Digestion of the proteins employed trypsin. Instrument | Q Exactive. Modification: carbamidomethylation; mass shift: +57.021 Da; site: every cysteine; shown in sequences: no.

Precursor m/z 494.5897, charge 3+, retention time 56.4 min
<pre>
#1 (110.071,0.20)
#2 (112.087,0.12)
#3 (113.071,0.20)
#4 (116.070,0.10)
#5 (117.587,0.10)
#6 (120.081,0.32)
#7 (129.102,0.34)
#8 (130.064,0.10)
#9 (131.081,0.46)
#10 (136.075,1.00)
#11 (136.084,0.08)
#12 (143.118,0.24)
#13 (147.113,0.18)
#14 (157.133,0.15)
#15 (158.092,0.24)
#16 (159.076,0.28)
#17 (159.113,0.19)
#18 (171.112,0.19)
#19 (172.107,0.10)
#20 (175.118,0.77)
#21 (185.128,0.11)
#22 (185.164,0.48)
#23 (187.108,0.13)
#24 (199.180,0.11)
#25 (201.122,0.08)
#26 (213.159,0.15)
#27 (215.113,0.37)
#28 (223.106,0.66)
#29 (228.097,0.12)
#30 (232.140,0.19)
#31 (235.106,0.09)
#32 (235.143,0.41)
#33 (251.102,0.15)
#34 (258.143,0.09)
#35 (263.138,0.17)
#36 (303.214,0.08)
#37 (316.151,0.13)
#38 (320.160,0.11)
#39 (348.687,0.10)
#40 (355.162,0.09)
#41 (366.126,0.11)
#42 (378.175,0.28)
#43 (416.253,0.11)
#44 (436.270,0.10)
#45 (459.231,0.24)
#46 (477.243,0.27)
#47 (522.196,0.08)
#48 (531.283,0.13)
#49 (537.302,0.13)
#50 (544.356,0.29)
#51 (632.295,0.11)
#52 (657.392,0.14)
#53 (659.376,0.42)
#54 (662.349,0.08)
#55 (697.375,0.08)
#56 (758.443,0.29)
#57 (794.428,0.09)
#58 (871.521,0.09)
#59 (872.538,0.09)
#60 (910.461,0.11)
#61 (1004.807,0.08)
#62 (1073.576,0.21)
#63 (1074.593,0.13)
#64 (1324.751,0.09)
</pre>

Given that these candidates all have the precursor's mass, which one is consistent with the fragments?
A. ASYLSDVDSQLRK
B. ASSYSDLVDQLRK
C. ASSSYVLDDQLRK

B, which is ASSYSDLVDQLRK.

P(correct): 0.99
Peaks accounted for:
112.087  Imm-R-NH3
129.102  y1-H2O
131.081  a2
136.075  Imm-Y
147.113  y1
159.076  b2
228.097  b3-H2O
303.214  y2
316.151  int. SDL
366.126  int. YSD
436.270  y7++
537.302  y9++
544.356  y4
659.376  y5
662.349  y11++
758.443  y6
871.521  y7
1073.576  y9